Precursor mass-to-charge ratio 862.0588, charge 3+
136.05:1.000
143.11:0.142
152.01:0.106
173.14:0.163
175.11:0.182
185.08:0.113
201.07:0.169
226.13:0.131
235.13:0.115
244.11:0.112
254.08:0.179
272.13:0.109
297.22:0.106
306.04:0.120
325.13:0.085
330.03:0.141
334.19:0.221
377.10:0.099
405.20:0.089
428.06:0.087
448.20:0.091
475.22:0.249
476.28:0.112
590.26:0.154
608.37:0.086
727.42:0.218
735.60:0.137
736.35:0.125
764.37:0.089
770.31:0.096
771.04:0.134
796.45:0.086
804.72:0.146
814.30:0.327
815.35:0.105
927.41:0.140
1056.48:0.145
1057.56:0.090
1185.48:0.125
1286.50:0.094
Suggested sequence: GLYAAATVISS[Phospho]PSTEELSHDQGDR
Match probability: 0.90
Modifications: phosphorylation on S11; Molecular formula: C105H167N30O44P; Calculated mass: 2583.1490 Da; Error: +2.2 ppm; Share of listed intensity explained: 53%; Bonds covered: 10 of 23; Source protein: Rap guanine nucleotide exchange factor 2 (Rapgef2, Q8CHG7); Neutral mass: 2583.155 Da; Residues the ladder does not order: G1-Y3, A5-S13, S18-H19, Q21-D23
Peak identities:
175.11 y1
475.22 y4
590.26 y5
814.30 y7
927.41 y8
1056.48 y9
1185.48 y10
1286.50 y11
334.19 b3
405.20 b4
272.13 y2-H2O
770.31 y14-H3PO4++
143.11 a2
136.05 immonium Y
815.35 y7 isotope
1057.56 y9 isotope

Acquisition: Source organism: Mus musculus. What were the spectra measured on? Orbitrap Fusion Lumos. Fragment tolerance: 0.5 m/z.